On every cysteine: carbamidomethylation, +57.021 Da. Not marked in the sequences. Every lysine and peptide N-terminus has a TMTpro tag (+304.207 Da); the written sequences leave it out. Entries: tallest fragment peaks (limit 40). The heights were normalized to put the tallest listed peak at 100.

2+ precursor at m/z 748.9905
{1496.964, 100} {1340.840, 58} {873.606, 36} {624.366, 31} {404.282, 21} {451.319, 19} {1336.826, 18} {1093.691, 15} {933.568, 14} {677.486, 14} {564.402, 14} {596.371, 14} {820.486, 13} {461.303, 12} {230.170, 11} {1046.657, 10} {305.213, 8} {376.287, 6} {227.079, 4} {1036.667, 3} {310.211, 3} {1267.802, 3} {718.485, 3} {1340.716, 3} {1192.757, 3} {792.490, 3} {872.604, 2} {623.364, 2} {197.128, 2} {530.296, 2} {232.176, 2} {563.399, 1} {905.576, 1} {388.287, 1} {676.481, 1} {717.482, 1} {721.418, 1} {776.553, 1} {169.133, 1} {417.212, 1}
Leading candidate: VGYPVIIK
Match probability: 0.99
Elemental formula: C60[13C]14H123N11[15N]4O16
Precursor mass error: +2.7 ppm
Explained intensity: 75%
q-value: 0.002
What each peak is: y1 at 451.319; y2 at 564.402; y3 at 677.486; y4 at 776.553; y5 at 873.606; y6 at 1036.667; y7 at 1093.691; b1 at 404.282; b2 at 461.303; b3 at 624.366; b4 at 721.418; b5 at 820.486; b6 at 933.568; b7 at 1046.657; a1 at 376.287; a3 at 596.371; a5 at 792.490; a6 at 905.576; prec at 1496.964; int PV-CO at 169.133; int PV at 197.128; int PVI at 310.211; int GYPV at 417.212; tag ion at 305.213

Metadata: Protease: trypsin. Instrument | Orbitrap Exploris 480. These are deconvoluted peaks, so an ion of higher charge, the precursor included, can appear at its 1+ m/z.